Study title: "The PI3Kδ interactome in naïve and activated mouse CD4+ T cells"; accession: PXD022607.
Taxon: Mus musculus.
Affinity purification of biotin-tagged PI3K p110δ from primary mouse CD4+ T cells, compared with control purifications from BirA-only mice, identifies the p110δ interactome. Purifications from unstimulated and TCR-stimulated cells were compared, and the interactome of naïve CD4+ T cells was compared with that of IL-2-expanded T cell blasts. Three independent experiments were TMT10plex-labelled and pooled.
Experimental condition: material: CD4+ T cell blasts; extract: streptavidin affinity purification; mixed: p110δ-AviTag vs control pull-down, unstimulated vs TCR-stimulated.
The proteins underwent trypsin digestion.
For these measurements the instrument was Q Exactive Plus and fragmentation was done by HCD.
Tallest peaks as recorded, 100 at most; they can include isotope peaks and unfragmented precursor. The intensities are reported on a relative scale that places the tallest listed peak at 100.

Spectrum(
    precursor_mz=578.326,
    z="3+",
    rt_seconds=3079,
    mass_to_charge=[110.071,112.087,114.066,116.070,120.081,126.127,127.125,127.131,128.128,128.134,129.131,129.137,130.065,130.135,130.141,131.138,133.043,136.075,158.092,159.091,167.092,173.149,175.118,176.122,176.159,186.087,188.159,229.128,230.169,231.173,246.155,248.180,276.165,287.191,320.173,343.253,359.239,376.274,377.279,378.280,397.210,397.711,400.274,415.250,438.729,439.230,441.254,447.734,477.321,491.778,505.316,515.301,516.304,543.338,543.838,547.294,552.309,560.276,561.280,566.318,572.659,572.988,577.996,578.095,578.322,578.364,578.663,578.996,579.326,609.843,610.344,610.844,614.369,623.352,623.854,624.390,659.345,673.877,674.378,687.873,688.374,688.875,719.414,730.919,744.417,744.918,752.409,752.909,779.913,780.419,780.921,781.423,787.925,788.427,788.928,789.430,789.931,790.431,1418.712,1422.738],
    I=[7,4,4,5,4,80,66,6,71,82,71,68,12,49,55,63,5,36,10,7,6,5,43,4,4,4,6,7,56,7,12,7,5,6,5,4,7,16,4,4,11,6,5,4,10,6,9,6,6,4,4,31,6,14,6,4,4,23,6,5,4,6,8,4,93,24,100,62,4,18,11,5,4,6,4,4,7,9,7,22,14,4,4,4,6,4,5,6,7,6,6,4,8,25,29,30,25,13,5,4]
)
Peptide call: [TMT6plex]-GLDVNK[TMT6plex]C[Carbamidomethyl]EIAR [0.99]
Modified residues: a TMT 6/10/11-plex tag on the N-terminus, a TMT 6/10/11-plex tag on K6 and carbamidomethylation on C7 | Molecular formula: C68[13C]8H131N19[15N]2O22S | Calculated mass: 1731.9707 Da | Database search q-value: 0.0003 | Protein: Coronin-1C (Coro1c, Q9WUM4) | Species: Mus musculus | Neutral mass: 1731.956 Da | Residues whose order the peaks leave open: N5-K6
Explained peaks: tag reporter = 128.13 | tag reporter = 126.13 | tag reporter = 129.13 | tag reporter = 128.13 | tag reporter = 129.14 | tag reporter = 127.13 | tag reporter = 131.14 | whole tag = 230.17 | tag reporter = 130.14 | tag reporter = 130.14 | y1 = 175.12 | b3 = 515.30 | b8^2+ = 687.87 | y8^2+ = 609.84 | b8^2+ isotope = 688.37 | b6^2+ = 543.34 | y2 = 246.16 | y8^2+ isotope = 610.34 | y1-17 = 158.09 | y3 = 359.24 | whole tag isotope = 231.17 | y2-17 = 229.13 | tag reporter = 127.13 | b3 isotope = 516.30 | b9^2+ = 744.42 | b1 = 287.19 | b7^2+ = 623.35 | b6^2+ isotope = 543.84 | precursor-17^3+ isotope = 572.99 | y8^2+ 2nd isotope = 610.84 | immonium C(cam) = 133.04 | b2 = 400.27 | b4 = 614.37 | b8^2+ 2nd isotope = 688.88 | immonium R-17 = 112.09 | precursor-17^3+ = 572.66 | b9^2+ isotope = 744.92 | y1 isotope = 176.12 | b7^2+ isotope = 623.85